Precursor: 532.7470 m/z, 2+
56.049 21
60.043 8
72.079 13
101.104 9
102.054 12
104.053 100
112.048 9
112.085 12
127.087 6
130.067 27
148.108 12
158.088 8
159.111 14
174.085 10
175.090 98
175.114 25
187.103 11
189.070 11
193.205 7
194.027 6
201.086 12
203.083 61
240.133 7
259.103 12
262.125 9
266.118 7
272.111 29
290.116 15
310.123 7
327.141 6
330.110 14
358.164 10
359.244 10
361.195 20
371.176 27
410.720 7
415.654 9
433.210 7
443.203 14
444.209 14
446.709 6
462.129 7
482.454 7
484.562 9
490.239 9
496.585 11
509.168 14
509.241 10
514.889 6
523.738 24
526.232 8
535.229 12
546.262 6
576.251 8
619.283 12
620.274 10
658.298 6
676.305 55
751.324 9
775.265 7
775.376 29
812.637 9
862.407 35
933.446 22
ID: MASVGEEWR (99%)
Modifications: none
Formula: C45H69N13O15S
Theoretical neutral mass: 1063.4757 Da
Precursor error: +3.5 ppm
Share of listed intensity explained: 56%
Bonds covered: 7 of 8
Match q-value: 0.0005
Species: Haloferax mediterranei
Fragment annotation: 72.079: imm(V) | 102.054: imm(E) | 104.053: imm(M) | 112.085: imm(R-NH3) | 175.090: a2 | 203.083: b2 | 262.125: a3 | 272.111: b3-H2O | 290.116: b3 | 361.195: y2 | 371.176: b4-H2O | 490.239: y3 | 523.738: prec-H2O^2 | 619.283: y4 | 658.298: y5-H2O | 676.305: y5 | 775.376: y6 | 862.407: y7 | 933.446: y8

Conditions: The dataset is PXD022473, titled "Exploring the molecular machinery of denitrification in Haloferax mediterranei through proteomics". The sample was obtained from Haloferax mediterranei ATCC 33500. The sample: strain: R-4 (ATCC 33500); material: membrane fraction (detergent micelles); genotype: wild type; treatment: anaerobic with 50 mM nitrate (denitrifying); time: 6 days anaerobic incubation; medium: 20% salt water with 0.5% yeast extract; extract: Triton X-100 solubilised membrane proteins; method: reversed-phase peptide LC, positive ESI QTOF, Auto MS/MS. The proteins had been digested by trypsin. For these spectra the fragmentation method was CID.